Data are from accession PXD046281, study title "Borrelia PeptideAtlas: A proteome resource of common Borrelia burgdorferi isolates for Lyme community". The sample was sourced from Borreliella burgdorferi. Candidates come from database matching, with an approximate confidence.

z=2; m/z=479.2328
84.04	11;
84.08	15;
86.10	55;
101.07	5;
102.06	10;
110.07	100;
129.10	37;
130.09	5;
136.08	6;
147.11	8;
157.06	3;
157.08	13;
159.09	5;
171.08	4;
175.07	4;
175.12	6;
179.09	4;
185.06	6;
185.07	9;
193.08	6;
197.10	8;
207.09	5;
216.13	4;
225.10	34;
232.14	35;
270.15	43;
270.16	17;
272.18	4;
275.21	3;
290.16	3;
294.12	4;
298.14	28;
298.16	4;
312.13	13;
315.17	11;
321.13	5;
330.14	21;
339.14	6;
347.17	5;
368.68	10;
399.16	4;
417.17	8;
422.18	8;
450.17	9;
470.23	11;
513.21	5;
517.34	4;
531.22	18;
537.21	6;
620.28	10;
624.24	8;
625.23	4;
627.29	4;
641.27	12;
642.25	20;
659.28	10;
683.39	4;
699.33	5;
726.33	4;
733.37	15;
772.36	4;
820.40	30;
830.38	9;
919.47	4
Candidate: not identified